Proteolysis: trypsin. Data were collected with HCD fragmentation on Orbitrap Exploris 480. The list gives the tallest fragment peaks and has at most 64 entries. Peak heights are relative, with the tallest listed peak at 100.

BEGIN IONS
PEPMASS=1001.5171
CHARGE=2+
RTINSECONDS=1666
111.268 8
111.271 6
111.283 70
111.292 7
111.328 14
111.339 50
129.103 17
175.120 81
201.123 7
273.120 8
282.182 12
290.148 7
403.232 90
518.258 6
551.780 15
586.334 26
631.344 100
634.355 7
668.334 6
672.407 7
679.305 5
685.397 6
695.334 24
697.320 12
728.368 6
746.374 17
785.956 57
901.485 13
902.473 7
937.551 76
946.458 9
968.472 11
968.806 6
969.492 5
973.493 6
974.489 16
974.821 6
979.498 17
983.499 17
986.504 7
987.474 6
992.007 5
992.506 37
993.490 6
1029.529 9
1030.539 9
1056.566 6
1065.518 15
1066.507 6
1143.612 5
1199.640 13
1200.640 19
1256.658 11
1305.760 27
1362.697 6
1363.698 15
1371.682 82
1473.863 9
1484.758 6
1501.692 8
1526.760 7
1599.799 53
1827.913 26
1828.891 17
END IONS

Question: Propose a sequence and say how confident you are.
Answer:
  VTVLAESAERAEDIDIDR	99%

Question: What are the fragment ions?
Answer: 175.120 (y1) | 201.123 (b2) | 273.120 (y2-NH3) | 282.182 (b3-H2O) | 290.148 (y2) | 403.232 (y3) | 518.258 (y4) | 551.780 (y9++) | 631.344 (y5) | 695.334 (y12++) | 728.368 (y6-H2O) | 746.374 (y6) | 946.458 (y8) | 992.506 (p-H2O++) | 1056.566 (b10) | 1256.658 (b12) | 1371.682 (b13) | 1484.758 (b14) | 1501.692 (y13-NH3) | 1599.799 (b15) | 1827.913 (b17)

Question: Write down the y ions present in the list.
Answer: y1, y2, y3, y4, y5, y6, y8, y9 and y12.

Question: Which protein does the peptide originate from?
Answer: ATP synthase epsilon chain (atpC, Q72E05, Nitratidesulfovibrio vulgaris), residues 76 to 93.

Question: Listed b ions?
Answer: b2, b10, b12, b13, b14, b15 and b17.

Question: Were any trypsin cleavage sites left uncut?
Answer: The enzyme failed to cut after R10, giving a count of 1.